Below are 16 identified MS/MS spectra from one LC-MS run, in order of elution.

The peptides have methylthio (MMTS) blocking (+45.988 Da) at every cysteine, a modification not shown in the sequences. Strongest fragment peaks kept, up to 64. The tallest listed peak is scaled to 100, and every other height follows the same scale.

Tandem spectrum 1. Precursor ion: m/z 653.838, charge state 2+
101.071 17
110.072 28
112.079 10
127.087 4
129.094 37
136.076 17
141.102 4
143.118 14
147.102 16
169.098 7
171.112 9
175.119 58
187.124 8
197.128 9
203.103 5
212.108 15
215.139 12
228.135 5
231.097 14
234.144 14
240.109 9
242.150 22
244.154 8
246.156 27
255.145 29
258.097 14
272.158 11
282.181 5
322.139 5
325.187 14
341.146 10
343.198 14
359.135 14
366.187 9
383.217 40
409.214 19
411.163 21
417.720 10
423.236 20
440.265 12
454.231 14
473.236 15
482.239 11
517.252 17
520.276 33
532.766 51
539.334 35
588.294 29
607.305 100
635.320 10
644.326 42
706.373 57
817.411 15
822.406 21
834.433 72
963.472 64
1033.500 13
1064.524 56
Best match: AGLTEQVSHHAR selected as M+1
Match probability: 0.99
Mods: none
Bonds covered: 9 of 11
Order taken from the database: A1-L3
Annotation:
ion	m/z
y1	175.119
y2	246.156
y3	383.217
y4	520.276
y5	607.305
y6	706.373
y7	834.433
y7++	417.720
y8	963.472
y8++	482.239
y9	1064.524
y9++	532.766
b3	242.150
b4	343.198
y3-NH3	366.187
y7-NH3	817.411
y8-H2O++	473.236
b4-H2O	325.187
b5-H2O	454.231
a2	101.071
precursor-H2O++	644.326
internal GL-CO	143.118
internal GL	171.112
internal LT-H2O	197.128
internal TE-CO	203.103
internal LT	215.139
internal QV	228.135
internal TE	231.097
Imm-H	110.072

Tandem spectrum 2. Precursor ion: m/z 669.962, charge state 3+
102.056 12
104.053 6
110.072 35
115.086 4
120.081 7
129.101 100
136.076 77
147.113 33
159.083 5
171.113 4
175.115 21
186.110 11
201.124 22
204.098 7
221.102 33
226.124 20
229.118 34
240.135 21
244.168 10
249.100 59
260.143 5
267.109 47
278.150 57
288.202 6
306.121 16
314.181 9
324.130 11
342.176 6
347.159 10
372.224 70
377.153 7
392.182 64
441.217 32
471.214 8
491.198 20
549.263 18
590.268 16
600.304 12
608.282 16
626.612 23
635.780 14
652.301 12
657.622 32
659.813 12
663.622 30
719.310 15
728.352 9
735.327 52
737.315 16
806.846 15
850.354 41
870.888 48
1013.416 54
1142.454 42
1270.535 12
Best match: EHGANVEKEYDGECRPK selected as M+1
Match probability: 0.99
Mods: only the fixed ones
Bonds covered: 12 of 16
Order taken from the database: A4-V6, G12-E13, C14-R15
Annotation:
ion	m/z
y1	147.113
y2	244.168
y4	549.263
y6	735.327
y7	850.354
y8	1013.416
y9	1142.454
y10++	635.780
y15++	870.888
y16+++	626.612
b2	267.109
b3	324.130
b6	608.282
b7	737.315
y1-H2O	129.101
b2-H2O	249.100
b3-H2O	306.121
b4-H2O	377.153
b5-H2O	491.198
b6-H2O	590.268
b7-H2O	719.310
a1	102.056
precursor-H2O+++	663.622
internal VE-CO	201.124
internal VE	229.118
internal GANV	342.176
Imm-H	110.072
Imm-Y	136.076

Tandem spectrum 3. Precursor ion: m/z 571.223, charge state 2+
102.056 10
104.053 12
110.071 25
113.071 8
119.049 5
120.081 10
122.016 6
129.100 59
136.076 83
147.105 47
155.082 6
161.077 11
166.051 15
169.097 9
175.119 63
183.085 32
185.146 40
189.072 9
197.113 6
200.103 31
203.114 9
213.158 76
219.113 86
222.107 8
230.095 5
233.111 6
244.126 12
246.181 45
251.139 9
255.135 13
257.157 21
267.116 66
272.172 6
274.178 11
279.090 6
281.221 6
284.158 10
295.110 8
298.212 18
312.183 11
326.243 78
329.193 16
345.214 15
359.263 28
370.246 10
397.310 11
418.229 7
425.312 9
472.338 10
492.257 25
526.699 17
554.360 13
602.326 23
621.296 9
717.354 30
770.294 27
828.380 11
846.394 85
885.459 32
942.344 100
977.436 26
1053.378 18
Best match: AQGDCEYGPR
Match probability: 0.99
Mods: only the fixed ones
Bonds covered: 7 of 9
Cleavage: one end was not made by the enzyme
Order taken from the database: A1-Q2, G3-D4
Annotation:
ion	m/z
y1	175.119
y2	272.172
y3	329.193
y4	492.257
y5	621.296
y6	770.294
y8	942.344
b2	200.103
y9-NH3	1053.378
y9-H2O++	526.699
Imm-E	102.056
Imm-Y	136.076

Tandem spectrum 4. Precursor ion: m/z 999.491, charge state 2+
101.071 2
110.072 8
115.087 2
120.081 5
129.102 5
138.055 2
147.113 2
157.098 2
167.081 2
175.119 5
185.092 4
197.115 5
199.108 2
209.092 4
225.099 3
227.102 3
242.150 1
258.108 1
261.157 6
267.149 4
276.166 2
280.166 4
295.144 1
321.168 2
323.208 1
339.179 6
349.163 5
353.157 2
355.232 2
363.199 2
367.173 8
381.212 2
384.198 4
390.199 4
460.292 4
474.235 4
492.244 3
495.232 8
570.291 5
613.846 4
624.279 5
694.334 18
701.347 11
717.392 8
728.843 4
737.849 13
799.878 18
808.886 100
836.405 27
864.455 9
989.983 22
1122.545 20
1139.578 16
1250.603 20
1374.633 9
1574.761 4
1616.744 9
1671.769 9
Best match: EPVPSITEGKEEPVDENK selected as M+1
Match probability: 0.90
Mods: none
Bonds covered: 8 of 17
Order taken from the database: E1-P2, S5-I6, T7-E12, P13-D15
Annotation:
ion	m/z
y1	147.113
y2	261.157
y3	390.199
y6	701.347
y12	1374.633
y14	1574.761
y15++	836.405
b2	227.102
y1-H2O	129.102
b2-H2O	209.092
b5-H2O	492.244
a2	199.108
precursor-H2O++	989.983
internal PVPS	381.212

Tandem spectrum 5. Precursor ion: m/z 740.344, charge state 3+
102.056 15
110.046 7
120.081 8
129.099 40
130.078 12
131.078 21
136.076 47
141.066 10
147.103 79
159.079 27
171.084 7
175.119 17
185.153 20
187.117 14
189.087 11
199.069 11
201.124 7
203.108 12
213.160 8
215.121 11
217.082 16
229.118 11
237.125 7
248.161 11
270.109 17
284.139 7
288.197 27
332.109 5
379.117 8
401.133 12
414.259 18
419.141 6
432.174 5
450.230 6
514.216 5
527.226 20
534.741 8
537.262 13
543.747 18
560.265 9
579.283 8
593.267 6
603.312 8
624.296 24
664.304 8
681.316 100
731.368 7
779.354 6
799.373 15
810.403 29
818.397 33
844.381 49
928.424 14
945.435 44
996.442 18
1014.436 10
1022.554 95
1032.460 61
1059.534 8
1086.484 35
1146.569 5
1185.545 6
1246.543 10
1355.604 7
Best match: ASEGSKPWQDVSTYGSSSTSR selected as M+2
Match probability: 0.99
Mods: none
Bonds covered: 13 of 20
Order taken from the database: A1-S2, E3-S5, P7-Q9, S18-S20
Annotation:
ion	m/z
y1	175.119
y4	450.230
y5	537.262
y6	624.296
y7	681.316
y8	844.381
y9	945.435
y10	1032.460
y12	1246.543
b2	159.079
b5	432.174
b6	560.265
b10	1086.484
b10++	543.747
b11	1185.545
y10-H2O	1014.436
y17-NH3++	928.424
b2-H2O	141.066
b3-H2O	270.109
b10-H2O++	534.741
internal ST	189.087
internal SE-H2O	199.069
internal SE	217.082
internal PW	284.139
internal PWQD	527.226
Imm-E	102.056
Imm-Y	136.076

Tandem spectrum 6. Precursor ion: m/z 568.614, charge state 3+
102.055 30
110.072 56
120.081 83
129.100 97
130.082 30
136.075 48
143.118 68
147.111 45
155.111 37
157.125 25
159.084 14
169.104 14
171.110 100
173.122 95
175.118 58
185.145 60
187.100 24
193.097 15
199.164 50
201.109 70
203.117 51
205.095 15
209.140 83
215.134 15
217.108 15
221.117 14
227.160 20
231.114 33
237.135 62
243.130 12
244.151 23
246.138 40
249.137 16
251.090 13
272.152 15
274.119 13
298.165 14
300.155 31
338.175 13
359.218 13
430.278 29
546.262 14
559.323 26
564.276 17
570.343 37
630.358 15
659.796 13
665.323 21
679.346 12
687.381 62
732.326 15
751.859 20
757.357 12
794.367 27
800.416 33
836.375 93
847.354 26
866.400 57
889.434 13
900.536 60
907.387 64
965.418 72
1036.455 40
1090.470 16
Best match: SLALDIDKDADEQNR selected as M+1
Match probability: 0.90
Mods: none
Bonds covered: 7 of 14
Order taken from the database: S1-L2, A3-L4, D5-I6, D7-K8, A10-D11, E12-N14
Annotation:
ion	m/z
y1	175.118
y4	546.262
y6	732.326
y7	847.354
y9	1090.470
y11++	659.796
y13++	751.859
Imm-E	102.055

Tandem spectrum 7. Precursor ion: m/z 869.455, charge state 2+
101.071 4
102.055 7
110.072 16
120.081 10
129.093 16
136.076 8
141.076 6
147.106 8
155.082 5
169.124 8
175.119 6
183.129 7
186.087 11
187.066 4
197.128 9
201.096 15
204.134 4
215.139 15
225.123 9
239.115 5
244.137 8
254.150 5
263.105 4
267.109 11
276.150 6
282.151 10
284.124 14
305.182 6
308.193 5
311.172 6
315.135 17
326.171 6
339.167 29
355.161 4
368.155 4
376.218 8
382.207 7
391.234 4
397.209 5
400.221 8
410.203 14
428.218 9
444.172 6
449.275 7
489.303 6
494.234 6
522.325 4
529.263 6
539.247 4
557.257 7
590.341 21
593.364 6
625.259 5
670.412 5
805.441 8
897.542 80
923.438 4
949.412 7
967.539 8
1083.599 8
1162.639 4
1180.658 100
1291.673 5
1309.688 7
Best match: ELGGAEPGEPPITLATGK selected as M+1
Match probability: 0.99
Mods: none
Bonds covered: 8 of 17
Order taken from the database: E1-A5, G8-E9, P10-T13, G17-K18
Annotation:
ion	m/z
y2	204.134
y3	305.182
y4	376.218
y5	489.303
y9	897.542
y9++	449.275
y11	1083.599
y12	1180.658
y13	1309.688
b5	428.218
b6	557.257
y12-H2O	1162.639
b2-H2O	225.123
b4-H2O	339.167
b5-H2O	410.203
b6-H2O	539.247
a1	102.055
a2	215.139
a5	400.221
a6	529.263
internal PG	155.082
internal GGA	186.087
internal EPG	284.124
internal GAEP	355.161
internal PPITL	522.325
internal PPITLA	593.364

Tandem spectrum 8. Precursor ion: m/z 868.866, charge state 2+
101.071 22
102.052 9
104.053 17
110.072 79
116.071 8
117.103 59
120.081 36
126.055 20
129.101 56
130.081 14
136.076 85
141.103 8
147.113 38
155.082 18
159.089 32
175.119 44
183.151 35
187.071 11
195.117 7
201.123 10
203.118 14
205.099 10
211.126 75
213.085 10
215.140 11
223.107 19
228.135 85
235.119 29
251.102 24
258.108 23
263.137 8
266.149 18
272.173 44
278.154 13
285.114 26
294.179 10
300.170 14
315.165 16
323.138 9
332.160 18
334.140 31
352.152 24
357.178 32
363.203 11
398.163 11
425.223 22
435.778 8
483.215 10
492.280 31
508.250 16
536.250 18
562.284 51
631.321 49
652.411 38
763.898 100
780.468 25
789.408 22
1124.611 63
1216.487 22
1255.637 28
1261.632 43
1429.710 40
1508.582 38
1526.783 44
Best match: VQEYCYDNIHFMK selected as M+1
Match probability: 0.99
Mods: only the fixed ones
Bonds covered: 8 of 12
Order taken from the database: V1-Q2, C5-D7, N8-I9
Annotation:
ion	m/z
y1	147.113
y2	278.154
y3	425.223
y4	562.284
y6	789.408
y9	1216.487
b2	228.135
b3	357.178
Imm-Q	101.071
Imm-M	104.053
Imm-H	110.072
Imm-F	120.081
Imm-Y	136.076

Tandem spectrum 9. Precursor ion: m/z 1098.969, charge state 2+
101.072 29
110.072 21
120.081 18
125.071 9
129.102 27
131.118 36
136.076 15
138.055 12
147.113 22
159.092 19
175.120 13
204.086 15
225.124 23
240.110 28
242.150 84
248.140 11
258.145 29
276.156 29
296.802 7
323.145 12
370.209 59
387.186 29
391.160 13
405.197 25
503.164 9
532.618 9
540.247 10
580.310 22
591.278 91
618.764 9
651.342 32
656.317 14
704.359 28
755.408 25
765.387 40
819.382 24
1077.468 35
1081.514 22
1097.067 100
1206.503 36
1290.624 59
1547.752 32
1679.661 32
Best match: IQQFDDNEEEEDIWEEK selected as M+1
Match probability: 0.99
Mods: none
Bonds covered: 11 of 16
Order taken from the database: I1-Q2, D5-E8
Annotation:
ion	m/z
y1	147.113
y2	276.156
y3	405.197
y4	591.278
y5	704.359
y6	819.382
y8	1077.468
y9	1206.503
y13	1679.661
b2	242.150
b3	370.209
y1-H2O	129.102
y2-H2O	258.145
y3-H2O	387.186
b2-NH3	225.124
internal QFD	391.160
internal EEED	503.164
Imm-Q	101.072
Imm-F	120.081
Imm-W	159.092

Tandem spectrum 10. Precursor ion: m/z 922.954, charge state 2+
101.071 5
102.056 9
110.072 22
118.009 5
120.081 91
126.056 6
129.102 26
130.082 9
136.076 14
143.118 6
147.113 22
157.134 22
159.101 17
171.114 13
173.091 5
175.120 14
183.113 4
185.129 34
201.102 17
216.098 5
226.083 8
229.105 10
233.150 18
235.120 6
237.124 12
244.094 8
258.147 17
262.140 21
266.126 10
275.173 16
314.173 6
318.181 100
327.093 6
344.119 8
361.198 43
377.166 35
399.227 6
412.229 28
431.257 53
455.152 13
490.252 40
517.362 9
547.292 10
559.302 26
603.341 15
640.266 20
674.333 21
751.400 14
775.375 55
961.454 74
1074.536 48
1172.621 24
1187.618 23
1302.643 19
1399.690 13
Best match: IAENNDLLWTDFHQK selected as M+1
Match probability: 0.98
Mods: none
Bonds covered: 12 of 14
Order taken from the database: I1-A2
Annotation:
ion	m/z
y1	147.113
y2	275.173
y3	412.229
y4	559.302
y5	674.333
y6	775.375
y7	961.454
y8	1074.536
y9	1187.618
y10	1302.643
b2	185.129
b3	314.173
y1-H2O	129.102
y2-NH3	258.147
y11-NH3	1399.690
b6-NH3	640.266
a2	157.134
internal EN-CO	216.098
internal EN-H2O	226.083
internal EN	244.094
internal HQ	266.126
internal NND	344.119
Imm-Q	101.071
Imm-E	102.056
Imm-H	110.072
Imm-F	120.081

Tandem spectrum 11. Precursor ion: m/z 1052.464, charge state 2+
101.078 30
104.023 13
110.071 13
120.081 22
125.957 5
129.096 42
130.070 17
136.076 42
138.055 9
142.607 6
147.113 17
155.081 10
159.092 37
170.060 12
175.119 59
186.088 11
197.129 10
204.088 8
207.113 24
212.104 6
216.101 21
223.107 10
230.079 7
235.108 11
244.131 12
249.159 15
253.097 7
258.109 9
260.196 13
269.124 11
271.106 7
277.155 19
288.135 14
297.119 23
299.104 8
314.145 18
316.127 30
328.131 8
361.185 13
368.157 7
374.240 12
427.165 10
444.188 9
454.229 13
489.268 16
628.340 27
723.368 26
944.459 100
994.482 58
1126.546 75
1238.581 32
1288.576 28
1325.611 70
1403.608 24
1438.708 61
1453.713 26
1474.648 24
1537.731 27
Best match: WEQGQADYMGVDSFDNIK selected as M+1
Match probability: 0.99
Mods: none
Bonds covered: 11 of 17
Order taken from the database: W1-E2, G4-Q5, Y8-M9, G10-D12, S13-F14
Annotation:
ion	m/z
y1	147.113
y2	260.196
y3	374.240
y4	489.268
y6	723.368
y9	994.482
y11	1288.576
y12	1403.608
y13	1474.648
b2	316.127
b3	444.188
b3-NH3	427.165
a2	288.135
internal QGQ	314.145
Imm-F	120.081
Imm-Y	136.076
Imm-W	159.092

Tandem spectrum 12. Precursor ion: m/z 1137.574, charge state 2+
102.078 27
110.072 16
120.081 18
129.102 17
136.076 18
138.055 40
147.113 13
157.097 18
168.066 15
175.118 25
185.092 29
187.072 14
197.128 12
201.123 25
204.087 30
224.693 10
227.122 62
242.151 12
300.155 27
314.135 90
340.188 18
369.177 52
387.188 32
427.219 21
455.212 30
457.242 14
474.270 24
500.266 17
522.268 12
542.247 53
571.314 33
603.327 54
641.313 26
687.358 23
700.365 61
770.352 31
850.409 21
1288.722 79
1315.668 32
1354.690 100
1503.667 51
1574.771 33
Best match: DALSLAQMQEQTLQLEQQAK selected as M+1
Match probability: 0.90
Mods: none
Bonds covered: 9 of 19
Order taken from the database: D1-A2, M8-Q9, E10-E16, Q17-A19
Annotation:
ion	m/z
y1	147.113
y4	474.270
y11	1315.668
y13	1574.771
b2	187.072
b3	300.155
b4	387.188
b5	500.266
b6	571.314
y1-H2O	129.102
y2-NH3	201.123
y4-NH3	457.242
b4-H2O	369.177

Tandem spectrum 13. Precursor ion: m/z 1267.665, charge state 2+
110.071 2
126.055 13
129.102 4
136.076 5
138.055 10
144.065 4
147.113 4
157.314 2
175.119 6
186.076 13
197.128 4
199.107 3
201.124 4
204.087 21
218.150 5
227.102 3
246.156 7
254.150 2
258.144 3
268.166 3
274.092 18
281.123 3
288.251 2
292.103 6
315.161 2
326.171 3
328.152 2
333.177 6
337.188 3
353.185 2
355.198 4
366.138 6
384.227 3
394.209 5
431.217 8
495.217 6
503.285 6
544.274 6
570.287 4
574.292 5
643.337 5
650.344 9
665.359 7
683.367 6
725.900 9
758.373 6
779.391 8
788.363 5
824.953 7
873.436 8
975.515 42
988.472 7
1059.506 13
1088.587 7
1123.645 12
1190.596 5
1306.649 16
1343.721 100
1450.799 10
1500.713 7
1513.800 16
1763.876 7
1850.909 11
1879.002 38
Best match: VTASGPGLSSYGIPASLPVEFAVDAK selected as M+1
Match probability: 0.99
Mods: none
Bonds covered: 13 of 25
Order taken from the database: V1-T2, A3-G7, S9-Y11, G12-I13, P14-S16, P18-V19, A22-V23
Annotation:
ion	m/z
y1	147.113
y2	218.150
y3	333.177
y5	503.285
y6	650.344
y7	779.391
y9	975.515
y10	1088.587
y13	1343.721
y15	1513.800
b2	201.124
b7	570.287
b8	683.367
b13	1190.596
y1-H2O	129.102
y3-H2O	315.161
b3-H2O	254.150
b8-H2O	665.359
b12-H2O	1059.506
internal PV	197.128
internal GLS	258.144
internal PGL	268.166
internal PVE	326.171
internal PGLS	355.198
internal PVEFA	544.274
Imm-Y	136.076

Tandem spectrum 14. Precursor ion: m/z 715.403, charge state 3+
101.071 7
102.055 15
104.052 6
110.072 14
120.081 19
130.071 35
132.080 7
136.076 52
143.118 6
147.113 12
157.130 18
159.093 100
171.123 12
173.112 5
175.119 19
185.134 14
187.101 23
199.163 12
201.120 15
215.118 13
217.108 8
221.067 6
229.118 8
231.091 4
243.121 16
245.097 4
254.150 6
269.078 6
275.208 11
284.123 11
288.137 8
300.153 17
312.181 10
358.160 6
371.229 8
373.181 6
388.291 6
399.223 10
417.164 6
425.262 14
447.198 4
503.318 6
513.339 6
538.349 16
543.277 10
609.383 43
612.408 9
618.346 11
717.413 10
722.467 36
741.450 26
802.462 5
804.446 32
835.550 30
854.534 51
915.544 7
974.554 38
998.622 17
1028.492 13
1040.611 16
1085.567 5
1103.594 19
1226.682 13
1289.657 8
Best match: KGLTLVEIWEGLSVDDIKK selected as M+1
Match probability: 0.99
Mods: none
Bonds covered: 14 of 18
Order taken from the database: K1-L5
Annotation:
ion	m/z
y1	147.113
y2	275.208
y3	388.291
y4	503.318
y5	618.346
y6	717.413
y7	804.446
y9	974.554
y10	1103.594
b5	513.339
b6	612.408
b7	741.450
b7++	371.229
b8	854.534
b9	1040.611
b11	1226.682
internal EGL	300.153
internal SVDD	417.164
Imm-E	102.055
Imm-W	159.093

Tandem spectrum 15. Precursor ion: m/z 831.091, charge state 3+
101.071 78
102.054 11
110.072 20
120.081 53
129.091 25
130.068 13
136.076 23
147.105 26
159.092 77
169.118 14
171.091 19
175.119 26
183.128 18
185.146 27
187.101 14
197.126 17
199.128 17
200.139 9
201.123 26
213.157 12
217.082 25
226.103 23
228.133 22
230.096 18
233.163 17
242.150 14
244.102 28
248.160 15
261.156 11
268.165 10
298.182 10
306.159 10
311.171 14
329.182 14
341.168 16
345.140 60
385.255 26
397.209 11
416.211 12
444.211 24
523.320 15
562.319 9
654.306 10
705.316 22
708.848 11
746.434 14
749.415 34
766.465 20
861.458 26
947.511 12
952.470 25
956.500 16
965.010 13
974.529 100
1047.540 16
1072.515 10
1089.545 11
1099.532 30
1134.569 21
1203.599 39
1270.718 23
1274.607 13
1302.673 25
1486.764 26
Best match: LFNDTNPVVLNESWDALNSITK selected as M+1
Match probability: 0.90
Mods: none
Bonds covered: 8 of 21
Order taken from the database: L1-F2, N3-N6, P7-E12, A16-L17, N18-I20, T21-K22
Annotation:
ion	m/z
y2	248.160
y5	562.319
y7	746.434
y8	861.458
y9	1047.540
y10	1134.569
b2	261.156
b6	705.316
a2	233.163
Imm-E	102.054
Imm-F	120.081
Imm-W	159.092

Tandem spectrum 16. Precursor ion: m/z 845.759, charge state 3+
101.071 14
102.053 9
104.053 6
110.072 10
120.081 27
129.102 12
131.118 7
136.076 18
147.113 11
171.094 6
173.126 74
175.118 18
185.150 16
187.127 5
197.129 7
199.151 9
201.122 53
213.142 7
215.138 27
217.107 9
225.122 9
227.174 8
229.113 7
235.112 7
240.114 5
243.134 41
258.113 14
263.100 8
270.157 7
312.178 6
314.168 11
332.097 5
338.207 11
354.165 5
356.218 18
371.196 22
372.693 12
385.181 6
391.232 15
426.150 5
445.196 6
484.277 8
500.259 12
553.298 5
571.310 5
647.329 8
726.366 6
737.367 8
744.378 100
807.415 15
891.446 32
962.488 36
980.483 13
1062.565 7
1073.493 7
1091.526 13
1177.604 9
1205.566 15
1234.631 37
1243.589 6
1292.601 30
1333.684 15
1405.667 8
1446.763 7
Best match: TVLQELLDTDLSNEAFPFSTHR selected as M+2
Match probability: 0.99
Mods: none
Bonds covered: 13 of 21
Order taken from the database: T1-V2, L3-E5, L6-D10, S19-T20
Annotation:
ion	m/z
y1	175.118
y2	312.178
y4	500.259
y5	647.329
y6	744.378
y6++	372.693
y7	891.446
y8	962.488
y9	1091.526
y10	1205.566
y11	1292.601
y12	1405.667
b2	201.122
b5	571.310
y6-H2O	726.366
b5-H2O	553.298
a2	173.126
internal EL-CO	215.138
internal EL-H2O	225.122
internal LL	227.174
internal EL	243.134
internal ELL-H2O	338.207
internal ELL	356.218
internal LQEL	484.277
Imm-Q	101.071
Imm-H	110.072
Imm-F	120.081

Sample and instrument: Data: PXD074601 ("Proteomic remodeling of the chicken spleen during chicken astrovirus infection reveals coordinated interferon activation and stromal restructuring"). Species of origin: Gallus gallus. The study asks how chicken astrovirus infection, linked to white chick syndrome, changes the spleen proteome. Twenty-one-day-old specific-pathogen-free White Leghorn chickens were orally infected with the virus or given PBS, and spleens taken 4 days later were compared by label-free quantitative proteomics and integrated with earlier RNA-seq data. Recorded for this sample: strain: specific-pathogen-free White Leghorn; material: spleen; time: 4 days post-infection. The proteins underwent trypsin digestion. The experiment used Q Exactive as its mass spectrometer.